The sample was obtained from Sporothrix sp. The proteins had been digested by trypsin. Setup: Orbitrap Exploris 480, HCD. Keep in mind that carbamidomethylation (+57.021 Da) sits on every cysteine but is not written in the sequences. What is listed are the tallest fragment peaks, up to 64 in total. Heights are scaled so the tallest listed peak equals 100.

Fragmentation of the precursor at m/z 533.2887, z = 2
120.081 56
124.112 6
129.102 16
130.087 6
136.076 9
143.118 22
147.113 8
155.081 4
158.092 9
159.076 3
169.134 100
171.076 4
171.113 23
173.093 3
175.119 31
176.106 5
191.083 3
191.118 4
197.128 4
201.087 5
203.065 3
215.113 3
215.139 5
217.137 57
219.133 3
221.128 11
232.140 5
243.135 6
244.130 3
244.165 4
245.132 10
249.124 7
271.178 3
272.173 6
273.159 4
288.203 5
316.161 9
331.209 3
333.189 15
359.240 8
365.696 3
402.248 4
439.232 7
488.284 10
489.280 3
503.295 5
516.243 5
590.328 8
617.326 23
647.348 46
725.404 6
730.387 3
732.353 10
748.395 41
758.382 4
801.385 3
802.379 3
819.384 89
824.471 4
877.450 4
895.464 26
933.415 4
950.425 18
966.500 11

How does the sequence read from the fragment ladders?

The precursor is at m/z 533.2887, its charge is 2+, and its neutral mass is 1064.563 Da.

y series (read from the C-terminus; start 19.018, water plus a proton):
y1 175.119: +156.101 = R
y2 232.140: +57.021 = G
y3 331.209: +99.069 = V
y4 402.248: +71.039 = A
y5 503.295: +101.047 = T
y6 590.328: +87.033 = S
y7 647.348: +57.020 = G
y8 748.395: +101.047 = T
y9 895.464: +147.069 = F
y10 966.500: +71.036 = A
Last y ion to MH+: 99.07 = V

matched_peptide = VAFTGSTAVGR; calculated_mass = 1064.561 Da.

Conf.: 99%
Fragment assignments: 175.119 -> y1, 232.140 -> y2, 331.209 -> y3, 402.248 -> y4, 503.295 -> y5, 590.328 -> y6, 647.348 -> y7, 748.395 -> y8, 895.464 -> y9, 966.500 -> y10, 171.113 -> b2, 158.092 -> y1-NH3, 215.113 -> y2-NH3, 730.387 -> y8-H2O, 365.696 -> y8-H2O++, 877.450 -> y9-H2O, 439.232 -> y9-H2O++, 143.118 -> a2, 120.081 -> imm. F